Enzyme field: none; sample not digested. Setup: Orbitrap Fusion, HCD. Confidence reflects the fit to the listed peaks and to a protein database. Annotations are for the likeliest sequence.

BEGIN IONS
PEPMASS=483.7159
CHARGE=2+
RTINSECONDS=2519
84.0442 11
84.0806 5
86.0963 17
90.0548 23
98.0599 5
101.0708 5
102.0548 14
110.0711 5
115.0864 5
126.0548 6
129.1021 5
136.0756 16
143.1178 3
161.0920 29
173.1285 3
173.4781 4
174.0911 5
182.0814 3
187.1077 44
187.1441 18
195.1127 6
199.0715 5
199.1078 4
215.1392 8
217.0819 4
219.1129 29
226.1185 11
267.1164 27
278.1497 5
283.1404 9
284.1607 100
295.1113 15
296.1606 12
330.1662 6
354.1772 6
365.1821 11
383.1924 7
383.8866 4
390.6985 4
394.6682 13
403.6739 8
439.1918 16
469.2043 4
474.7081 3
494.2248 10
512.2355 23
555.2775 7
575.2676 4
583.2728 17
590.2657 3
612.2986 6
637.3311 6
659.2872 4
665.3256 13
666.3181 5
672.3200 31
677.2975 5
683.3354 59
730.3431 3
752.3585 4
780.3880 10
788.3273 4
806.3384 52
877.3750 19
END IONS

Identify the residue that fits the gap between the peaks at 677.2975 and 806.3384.
The spacing comes out at 129.0409. That corresponds to glutamate (E), residue mass 129.0426.

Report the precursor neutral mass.
965.417 Da, where the mass equals 2 times (m/z − 1.00728).

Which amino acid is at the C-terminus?
A = alanine.

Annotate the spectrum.
| m/z | ion |
|---|---|
| 90.0548 | y1 +A |
| 161.0920 | y2 +A |
| 575.2676 | y6 |
| 672.3200 | y7 +P |
| 295.1113 | b2 +YM |
| 590.2657 | b5 +PPT |
| 677.2975 | b6 +S |
| 806.3384 | b7 +E |
| 877.3750 | b8 +A |
| 659.2872 | b6-H2O |
| 788.3273 | b7-H2O |
| 267.1164 | a2 |
| 474.7081 | p-H2O++ |
| 278.1497 | int(PPT-H2O) |
| 296.1606 | int(PPT) |
| 383.1924 | int(PPTS) |
| 512.2355 | int(PPTSE) |
| 583.2728 | int(PPTSEA) |
| 84.0442 | immonium E-H2O |
| 102.0548 | immonium E |
| 136.0756 | immonium Y |

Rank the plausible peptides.
* YMPPTSEAA 99%
Looks chimeric with: TLDPQGAPPA/2 at m/z 483.75, with y2 187.1077, b2 215.1392, y3 284.1607, b3 330.1662, b5 555.2775, b6 612.2986, y7 637.3311, b7 683.3354, y8 752.3585, b8 780.3880